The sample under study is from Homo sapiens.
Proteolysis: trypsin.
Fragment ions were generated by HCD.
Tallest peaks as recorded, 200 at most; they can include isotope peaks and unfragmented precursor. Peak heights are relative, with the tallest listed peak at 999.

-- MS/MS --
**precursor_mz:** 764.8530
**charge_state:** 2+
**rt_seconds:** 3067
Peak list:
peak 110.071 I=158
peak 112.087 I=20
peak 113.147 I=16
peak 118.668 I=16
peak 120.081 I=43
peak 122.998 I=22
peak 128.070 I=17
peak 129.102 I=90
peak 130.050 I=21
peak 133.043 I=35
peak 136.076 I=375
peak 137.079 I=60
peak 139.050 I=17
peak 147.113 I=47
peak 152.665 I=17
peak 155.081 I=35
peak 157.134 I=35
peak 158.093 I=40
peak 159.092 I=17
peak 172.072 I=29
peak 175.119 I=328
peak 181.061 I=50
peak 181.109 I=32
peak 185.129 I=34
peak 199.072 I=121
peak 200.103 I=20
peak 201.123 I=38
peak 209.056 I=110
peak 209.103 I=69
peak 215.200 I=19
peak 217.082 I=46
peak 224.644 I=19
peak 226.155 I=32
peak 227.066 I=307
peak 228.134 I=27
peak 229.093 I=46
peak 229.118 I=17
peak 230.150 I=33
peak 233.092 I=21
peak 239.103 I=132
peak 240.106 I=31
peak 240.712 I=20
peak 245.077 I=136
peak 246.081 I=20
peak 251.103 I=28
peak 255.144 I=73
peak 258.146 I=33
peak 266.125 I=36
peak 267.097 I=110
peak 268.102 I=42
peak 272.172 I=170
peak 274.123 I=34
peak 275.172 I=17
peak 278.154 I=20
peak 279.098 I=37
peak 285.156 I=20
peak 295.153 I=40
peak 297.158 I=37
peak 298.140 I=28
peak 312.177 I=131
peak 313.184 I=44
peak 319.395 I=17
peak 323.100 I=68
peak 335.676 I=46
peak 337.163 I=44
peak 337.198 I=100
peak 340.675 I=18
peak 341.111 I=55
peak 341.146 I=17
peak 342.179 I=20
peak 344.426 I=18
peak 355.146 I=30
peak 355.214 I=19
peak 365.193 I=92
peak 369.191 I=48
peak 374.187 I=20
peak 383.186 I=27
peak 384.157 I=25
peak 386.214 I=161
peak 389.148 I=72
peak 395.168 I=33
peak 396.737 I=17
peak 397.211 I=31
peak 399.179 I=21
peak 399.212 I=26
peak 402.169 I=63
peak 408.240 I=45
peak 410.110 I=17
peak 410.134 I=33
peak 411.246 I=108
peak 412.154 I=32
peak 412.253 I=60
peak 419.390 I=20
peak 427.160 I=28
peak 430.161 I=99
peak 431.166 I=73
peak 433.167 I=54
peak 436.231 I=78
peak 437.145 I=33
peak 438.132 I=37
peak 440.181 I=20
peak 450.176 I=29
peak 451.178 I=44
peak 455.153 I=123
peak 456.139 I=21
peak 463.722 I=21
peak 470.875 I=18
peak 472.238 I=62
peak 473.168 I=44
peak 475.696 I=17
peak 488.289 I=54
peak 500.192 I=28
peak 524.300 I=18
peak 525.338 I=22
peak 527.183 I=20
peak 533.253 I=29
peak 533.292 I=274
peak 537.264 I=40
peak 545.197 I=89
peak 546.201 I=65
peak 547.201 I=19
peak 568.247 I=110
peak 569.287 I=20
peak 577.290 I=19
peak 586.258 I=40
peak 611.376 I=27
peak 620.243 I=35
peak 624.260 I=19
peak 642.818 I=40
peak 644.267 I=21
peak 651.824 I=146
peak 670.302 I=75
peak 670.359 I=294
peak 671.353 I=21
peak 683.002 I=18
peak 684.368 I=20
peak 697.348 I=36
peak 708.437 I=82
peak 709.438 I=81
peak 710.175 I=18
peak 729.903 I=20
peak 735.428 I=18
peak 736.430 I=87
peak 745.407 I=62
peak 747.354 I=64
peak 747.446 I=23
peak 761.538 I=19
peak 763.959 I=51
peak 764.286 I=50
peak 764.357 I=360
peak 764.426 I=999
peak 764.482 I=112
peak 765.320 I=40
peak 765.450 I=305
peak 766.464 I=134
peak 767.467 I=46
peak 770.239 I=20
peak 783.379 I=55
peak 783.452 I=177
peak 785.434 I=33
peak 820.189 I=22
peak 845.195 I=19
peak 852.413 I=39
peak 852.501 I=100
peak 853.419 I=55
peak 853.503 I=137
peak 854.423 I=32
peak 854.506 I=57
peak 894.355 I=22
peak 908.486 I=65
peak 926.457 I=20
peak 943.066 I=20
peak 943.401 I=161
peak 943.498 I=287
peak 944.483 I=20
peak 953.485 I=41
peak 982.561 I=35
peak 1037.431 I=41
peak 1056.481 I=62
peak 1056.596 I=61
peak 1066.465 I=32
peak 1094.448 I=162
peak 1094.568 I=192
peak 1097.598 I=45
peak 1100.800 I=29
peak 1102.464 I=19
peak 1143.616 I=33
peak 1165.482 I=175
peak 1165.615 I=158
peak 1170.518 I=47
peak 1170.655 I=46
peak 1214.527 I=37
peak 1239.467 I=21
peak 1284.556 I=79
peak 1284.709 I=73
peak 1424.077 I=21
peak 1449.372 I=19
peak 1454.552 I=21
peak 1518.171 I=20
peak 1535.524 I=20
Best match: [+42.0106]-DSNNLC[+57.0215]LHFNPR (99%)
Modifications: acetylation on the N-terminus and carbamidomethylation on C6 | Error: +1.7 ppm | Matched intensity: 19% | Bond coverage: 7 of 11
Peak assignments:
  175.12 y(1)
  272.17 y(2)
  386.21 y(3)
  533.29 y(4)
  472.24 y(7)^2
  642.82 y(10)^2
  245.08 b(2)
  473.17 b(4)
  586.26 b(5)
  158.09 y(1)-17
  255.14 y(2)-17
  369.19 y(3)-17
  463.72 y(7)-17^2
  577.29 y(9)-17^2
  227.07 b(2)-18
  341.11 b(3)-18
  455.15 b(4)-18
  456.14 b(4)-17
  568.25 b(5)-18
  130.05 a(1)
  217.08 a(2)
  342.18 int(NNL)
  399.18 int(HFN)
  110.07 imm(H)
  112.09 imm(R-17)
  120.08 imm(F)
  133.04 imm(C(cam))
  246.08 b(2)+i